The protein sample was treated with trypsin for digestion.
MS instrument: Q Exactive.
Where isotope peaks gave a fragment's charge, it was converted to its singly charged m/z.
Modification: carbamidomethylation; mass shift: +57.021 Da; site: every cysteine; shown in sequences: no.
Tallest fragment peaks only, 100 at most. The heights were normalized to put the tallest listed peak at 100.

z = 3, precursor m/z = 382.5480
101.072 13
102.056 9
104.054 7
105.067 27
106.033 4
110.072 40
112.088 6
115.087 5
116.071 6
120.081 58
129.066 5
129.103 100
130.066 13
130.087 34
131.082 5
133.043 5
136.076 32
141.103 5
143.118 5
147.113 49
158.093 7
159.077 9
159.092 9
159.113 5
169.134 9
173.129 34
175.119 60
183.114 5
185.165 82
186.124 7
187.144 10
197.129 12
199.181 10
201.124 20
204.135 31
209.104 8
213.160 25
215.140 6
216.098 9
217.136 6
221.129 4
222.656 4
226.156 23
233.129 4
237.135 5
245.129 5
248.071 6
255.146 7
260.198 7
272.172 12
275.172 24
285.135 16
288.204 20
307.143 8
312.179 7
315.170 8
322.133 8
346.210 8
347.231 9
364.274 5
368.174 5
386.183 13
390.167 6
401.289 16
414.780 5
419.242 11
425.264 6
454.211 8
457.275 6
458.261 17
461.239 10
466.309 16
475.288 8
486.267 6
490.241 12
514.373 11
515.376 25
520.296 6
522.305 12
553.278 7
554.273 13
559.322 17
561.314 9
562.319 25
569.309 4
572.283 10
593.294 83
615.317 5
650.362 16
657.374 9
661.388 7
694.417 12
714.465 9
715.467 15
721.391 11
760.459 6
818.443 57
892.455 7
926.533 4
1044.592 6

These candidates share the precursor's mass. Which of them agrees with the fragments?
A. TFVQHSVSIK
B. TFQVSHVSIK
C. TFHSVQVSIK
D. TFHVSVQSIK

Answer: D
Compare the matched b and y ions: 4 for A, 4 for B, 7 for C and 9 for D.

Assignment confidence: 0.99
Peaks accounted for: 101.072 (imm. Q) | 110.072 (imm. H) | 120.081 (imm. F) | 129.103 (y1-H2O) | 130.087 (y1-NH3) | 147.113 (y1) | 221.129 (a2) | 260.198 (y2) | 347.231 (y3) | 368.174 (b3-H2O) | 386.183 (b3) | 457.275 (y4-H2O) | 458.261 (y4-NH3) | 475.288 (y4) | 554.273 (b5-H2O) | 572.283 (b5) | 661.388 (y6) | 760.459 (y7) | 1044.592 (y9)